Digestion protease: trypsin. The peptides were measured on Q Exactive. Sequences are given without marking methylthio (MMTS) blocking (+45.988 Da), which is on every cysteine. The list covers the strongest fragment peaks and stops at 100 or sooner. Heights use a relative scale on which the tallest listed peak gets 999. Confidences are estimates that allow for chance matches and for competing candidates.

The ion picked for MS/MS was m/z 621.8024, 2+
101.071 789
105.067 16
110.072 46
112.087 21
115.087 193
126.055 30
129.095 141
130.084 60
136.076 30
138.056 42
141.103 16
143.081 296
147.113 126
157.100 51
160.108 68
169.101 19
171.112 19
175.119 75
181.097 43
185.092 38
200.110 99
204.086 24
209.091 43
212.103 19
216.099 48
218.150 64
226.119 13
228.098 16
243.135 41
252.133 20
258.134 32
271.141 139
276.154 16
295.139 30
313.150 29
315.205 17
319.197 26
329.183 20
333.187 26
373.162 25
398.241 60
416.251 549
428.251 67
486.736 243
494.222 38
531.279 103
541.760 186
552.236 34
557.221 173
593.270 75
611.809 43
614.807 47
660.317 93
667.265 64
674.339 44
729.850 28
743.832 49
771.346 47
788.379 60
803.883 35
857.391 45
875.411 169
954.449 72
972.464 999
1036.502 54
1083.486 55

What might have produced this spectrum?
AAQPSQEDPTAK
Match confidence: very strong
Competing matches: none

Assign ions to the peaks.
101.071 → Q immonium
115.087 → a2
130.084 → y1-NH3
143.081 → b2
147.113 → y1
185.092 → int. PS
216.099 → int. SQ
218.150 → y2
226.119 → int. QP
271.141 → b3
295.139 → int. QPS-H2O
313.150 → int. QPS
319.197 → y3
398.241 → y4-H2O
416.251 → y4
486.736 → y9^2+
531.279 → y5
541.760 → y10-H2O^2+
557.221 → int. PSQED
660.317 → y6
771.346 → y7-NH3
788.379 → y7
875.411 → y8
954.449 → y9-H2O
972.464 → y9
1083.486 → y10-NH3

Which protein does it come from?
Golgin A2 (GOLGA2, A0A8V1AJE2), residues 997 to 1008.

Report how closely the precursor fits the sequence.
Against the calculated m/z of 621.8017, the error is +1.2 ppm.

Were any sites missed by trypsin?
None present.